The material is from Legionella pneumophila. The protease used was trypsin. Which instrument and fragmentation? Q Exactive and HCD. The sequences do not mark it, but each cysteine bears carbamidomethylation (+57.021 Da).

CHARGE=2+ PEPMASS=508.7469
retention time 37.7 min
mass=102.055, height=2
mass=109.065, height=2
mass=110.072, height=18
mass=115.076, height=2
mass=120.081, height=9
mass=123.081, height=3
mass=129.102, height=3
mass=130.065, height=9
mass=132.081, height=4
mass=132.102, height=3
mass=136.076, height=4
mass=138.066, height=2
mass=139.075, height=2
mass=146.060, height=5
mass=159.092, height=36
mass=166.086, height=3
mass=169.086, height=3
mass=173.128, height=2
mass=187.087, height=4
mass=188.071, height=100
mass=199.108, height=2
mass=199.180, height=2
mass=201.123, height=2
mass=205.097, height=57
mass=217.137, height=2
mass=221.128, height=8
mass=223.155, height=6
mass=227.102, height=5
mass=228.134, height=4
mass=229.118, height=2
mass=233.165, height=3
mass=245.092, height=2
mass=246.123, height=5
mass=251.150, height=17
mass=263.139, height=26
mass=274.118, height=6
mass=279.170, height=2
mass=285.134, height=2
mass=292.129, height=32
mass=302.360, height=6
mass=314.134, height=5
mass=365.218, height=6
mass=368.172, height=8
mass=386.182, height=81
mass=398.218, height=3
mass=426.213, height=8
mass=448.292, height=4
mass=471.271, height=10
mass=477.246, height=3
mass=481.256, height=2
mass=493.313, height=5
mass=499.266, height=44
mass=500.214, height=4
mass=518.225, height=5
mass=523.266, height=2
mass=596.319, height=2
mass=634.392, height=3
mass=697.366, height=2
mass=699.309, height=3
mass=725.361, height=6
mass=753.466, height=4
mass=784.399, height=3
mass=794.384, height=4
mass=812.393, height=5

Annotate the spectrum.
205.097	y1 +W
292.129	y2 +S
518.225	y4 +PE
386.182	b3 +TFH
499.266	b4 +L
596.319	b5 +P
725.361	b6 +E
812.393	b7 +S
187.087	y1-H2O
274.118	y2-H2O
500.214	y4-H2O
368.172	b3-H2O
481.256	b4-H2O
794.384	b7-H2O
221.128	a2
471.271	a4
697.366	a6
784.399	a7
199.108	PE-CO internal
223.155	HL-CO internal
227.102	PE internal
251.150	HL internal
285.134	FH internal
314.134	PES internal
398.218	FHL internal
477.246	HLPE internal
102.055	immonium E
110.072	immonium H
120.081	immonium F
159.092	immonium W

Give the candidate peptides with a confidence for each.
  TFHLPESW, probability 99%

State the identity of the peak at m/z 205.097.
The ion observed at m/z 205.097 is y1. It represents the last residue (W), charge 1+.

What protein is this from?
NADH-quinone oxidoreductase subunit F (nuoF, A0AAN5PGK9), residues 14 to 21.

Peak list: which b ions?
b3, b4, b5, b6 and b7.

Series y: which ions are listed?
y1, y2 and y4.